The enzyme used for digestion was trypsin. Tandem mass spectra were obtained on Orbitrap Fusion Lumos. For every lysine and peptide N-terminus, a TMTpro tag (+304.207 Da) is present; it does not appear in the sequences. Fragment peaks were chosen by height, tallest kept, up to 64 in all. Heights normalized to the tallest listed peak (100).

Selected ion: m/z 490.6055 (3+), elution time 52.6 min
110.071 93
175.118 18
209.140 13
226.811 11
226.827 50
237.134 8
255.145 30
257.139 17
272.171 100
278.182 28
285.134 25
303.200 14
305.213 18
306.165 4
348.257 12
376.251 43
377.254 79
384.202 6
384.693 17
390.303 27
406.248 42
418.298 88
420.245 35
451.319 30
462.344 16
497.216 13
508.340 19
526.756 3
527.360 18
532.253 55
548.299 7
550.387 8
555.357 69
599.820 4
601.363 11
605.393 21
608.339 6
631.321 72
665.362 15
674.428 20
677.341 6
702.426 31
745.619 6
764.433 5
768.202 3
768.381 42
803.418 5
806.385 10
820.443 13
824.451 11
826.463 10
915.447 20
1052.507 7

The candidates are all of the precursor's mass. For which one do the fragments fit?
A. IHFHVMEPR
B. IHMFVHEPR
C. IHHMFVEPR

It's A: IHFHVMEPR. In terms of matched b and y ions, the counts are 15 for A, 9 for B and 9 for C.

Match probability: 0.99
What each peak is:
imm(H) 110.071
y1 175.118
internal HV-28 209.140
internal HV 237.134
y2-17 255.145
internal HF-28 257.139
y2 272.171
b2^2 278.182
internal HF 285.134
cleaved tag 305.213
internal FHV 384.202
y6^2 384.693
a1 390.303
b1 418.298
b4^2 420.245
internal HVME 497.216
y8^2 526.756
a2 527.360
y4 532.253
b2 555.357
b7^2 599.820
y5 631.321
a3 674.428
b3 702.426
y6 768.381
y7 915.447
y8 1052.507